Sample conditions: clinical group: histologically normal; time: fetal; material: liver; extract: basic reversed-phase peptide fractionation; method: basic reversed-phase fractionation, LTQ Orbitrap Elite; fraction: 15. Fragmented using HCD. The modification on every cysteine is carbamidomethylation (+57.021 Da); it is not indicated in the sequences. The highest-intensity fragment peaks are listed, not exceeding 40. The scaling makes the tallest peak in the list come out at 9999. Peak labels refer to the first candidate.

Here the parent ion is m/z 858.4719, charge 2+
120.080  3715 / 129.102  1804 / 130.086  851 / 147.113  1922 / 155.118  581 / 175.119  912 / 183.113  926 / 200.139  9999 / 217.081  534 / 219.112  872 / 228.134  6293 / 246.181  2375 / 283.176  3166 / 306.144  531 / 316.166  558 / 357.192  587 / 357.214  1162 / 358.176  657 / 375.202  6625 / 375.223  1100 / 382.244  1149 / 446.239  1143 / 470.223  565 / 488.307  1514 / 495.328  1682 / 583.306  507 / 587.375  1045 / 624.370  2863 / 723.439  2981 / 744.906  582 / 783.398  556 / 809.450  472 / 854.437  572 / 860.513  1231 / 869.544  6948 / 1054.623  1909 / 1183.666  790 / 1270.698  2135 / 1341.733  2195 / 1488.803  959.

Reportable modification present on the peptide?
No reportable modification.

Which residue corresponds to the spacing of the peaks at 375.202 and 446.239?
Measured gap 71.037 versus residue mass 71.037: a match to alanine (A).

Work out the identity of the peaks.
147.113: y1 +K
246.181: y2 +V
375.223: y3 +E
488.307: y4 +I
587.375: y5 +V
869.544: y8 +PGK
1054.623: y10 +GQ
1183.666: y11 +E
1270.698: y12 +S
1488.803: y14 +FA
744.906: y14++
228.134: b2 +NL
375.202: b3 +F
446.239: b4 +A
129.102: y1-H2O
130.086: y1-NH3
357.214: y3-H2O
357.192: b3-H2O
358.176: b3-NH3
200.139: a2
217.081: internal SE
219.112: internal FA
283.176: internal PGK
306.144: internal FAS
382.244: internal PGKV
495.328: internal PGKVI
624.370: internal PGKVIE
120.080: immonium F

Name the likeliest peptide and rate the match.
NLFASEGQPGKVIEVK (99%)

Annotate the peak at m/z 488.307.
It is y4 at m/z 488.307: the last 4 residues (IEVK), charge 1+.

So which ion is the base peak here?
For m/z 200.139, the assignment is a2: the first 2 residues (NL), charge 1+, minus CO.

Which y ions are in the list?
y1, y2, y3, y4, y5, y8, y10, y11, y12 and y14.